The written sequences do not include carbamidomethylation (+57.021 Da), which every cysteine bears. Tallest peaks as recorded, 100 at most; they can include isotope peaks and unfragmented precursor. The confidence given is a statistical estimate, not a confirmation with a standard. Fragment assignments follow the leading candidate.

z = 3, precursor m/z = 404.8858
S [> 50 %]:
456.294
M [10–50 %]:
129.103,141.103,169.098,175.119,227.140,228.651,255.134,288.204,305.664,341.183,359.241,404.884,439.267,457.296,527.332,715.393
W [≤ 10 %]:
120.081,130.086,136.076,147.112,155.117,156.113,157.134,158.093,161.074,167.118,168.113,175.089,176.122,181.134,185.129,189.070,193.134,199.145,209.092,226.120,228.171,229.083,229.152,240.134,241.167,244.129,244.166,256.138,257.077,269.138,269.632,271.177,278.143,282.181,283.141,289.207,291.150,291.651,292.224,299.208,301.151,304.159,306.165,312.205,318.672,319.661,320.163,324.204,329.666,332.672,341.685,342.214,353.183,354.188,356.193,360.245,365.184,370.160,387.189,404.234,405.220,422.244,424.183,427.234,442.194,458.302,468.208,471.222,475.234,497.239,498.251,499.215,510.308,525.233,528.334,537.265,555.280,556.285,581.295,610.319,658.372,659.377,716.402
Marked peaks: 175.119 (y(1)+ +R); 555.280 (y(4)+ +WHG); 278.143 (y(4)++); 527.332 (b(4)+); 658.372 (b(5)+ +M); 158.093 (y(1)-NH3+); 269.632 (y(4)-NH3++); 510.308 (b(4)-NH3+); 404.884 (parent+++); 176.122 (y(1)+ isotope); 405.220 (parent+++ isotope); 528.334 (b(4)+ isotope); 556.285 (y(4)+ isotope); 659.377 (b(5)+ isotope)
Rank 1: LREKMWHGR
Match confidence: 0.70
Next best: -
Neutral mass: 1211.636 Da

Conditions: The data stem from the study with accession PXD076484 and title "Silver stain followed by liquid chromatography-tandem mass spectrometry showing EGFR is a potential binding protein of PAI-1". The sample is from Homo sapiens. The sample: strain: Panc-1; material: pancreatic ductal adenocarcinoma cells; treatment: pull-down with bait Flag-PAI-1; extract: anti-Flag immunoprecipitate. The digesting enzyme was trypsin. Instrument: Q Exactive Plus (fragmentation by HCD).